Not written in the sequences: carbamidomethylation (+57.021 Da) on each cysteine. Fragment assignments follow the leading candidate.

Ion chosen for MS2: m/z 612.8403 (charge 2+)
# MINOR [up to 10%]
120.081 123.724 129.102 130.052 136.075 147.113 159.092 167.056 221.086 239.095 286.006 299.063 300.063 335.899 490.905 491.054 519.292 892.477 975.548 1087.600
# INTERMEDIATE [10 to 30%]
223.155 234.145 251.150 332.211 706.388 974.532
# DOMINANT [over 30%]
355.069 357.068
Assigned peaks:
147.11	y1
234.15	y2
519.29	y4
974.53	y8
251.15	b2
706.39	b6
892.48	b7
129.10	y1-H2O
332.21	b3-H2O
223.16	a2
159.09	immonium W
Assignment: HLVQLDWVSK (confidence 0.99)
Calculated mass: 1223.6663 Da
Cleavages seen: 5 of 9
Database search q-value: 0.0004
Measured neutral mass: 1223.666 Da

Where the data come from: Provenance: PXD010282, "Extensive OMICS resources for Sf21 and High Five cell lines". Species in the dataset: Spodoptera frugiperda and Trichoplusia ni. Conditions of this sample: strain: High Five; material: cells; extract: tryptic peptides, high pH reversed-phase prefractionated; method: MaxQuant Andromeda peak list, HCD FTMS. Protease for the digest: trypsin. These are deconvoluted peaks, so an ion of higher charge, the precursor included, can appear at its 1+ m/z.